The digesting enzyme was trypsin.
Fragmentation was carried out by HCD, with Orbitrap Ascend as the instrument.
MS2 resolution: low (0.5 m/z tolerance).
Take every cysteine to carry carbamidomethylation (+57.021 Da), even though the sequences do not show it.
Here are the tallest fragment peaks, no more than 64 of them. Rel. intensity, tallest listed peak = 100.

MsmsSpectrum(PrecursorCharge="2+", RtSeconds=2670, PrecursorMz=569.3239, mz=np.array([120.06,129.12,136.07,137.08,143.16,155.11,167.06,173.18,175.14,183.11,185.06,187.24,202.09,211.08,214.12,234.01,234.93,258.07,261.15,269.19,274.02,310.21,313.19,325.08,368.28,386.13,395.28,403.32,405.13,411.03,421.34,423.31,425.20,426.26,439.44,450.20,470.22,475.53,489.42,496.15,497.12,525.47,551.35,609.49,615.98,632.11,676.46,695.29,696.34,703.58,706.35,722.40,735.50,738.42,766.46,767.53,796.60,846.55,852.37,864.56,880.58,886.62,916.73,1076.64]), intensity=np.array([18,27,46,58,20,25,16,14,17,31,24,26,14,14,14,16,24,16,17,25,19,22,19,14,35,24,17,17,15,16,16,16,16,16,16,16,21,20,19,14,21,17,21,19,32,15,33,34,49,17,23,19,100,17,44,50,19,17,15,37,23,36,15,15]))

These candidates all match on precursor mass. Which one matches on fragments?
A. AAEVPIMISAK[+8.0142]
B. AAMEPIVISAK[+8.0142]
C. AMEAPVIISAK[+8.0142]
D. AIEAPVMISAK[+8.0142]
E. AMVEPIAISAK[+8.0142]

The answer is B. Count of matched b and y ions: 5 for A, 10 for B, 6 for C, 4 for D and 4 for E.

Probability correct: 99%
Peak assignments: 155.11: y1, 313.19: y3, 525.47: y5, 735.50: y7, 368.28: y7++, 864.56: y8, 143.16: b2, 274.02: b3, 403.32: b4, 137.08: y1-H2O, 846.55: y8-H2O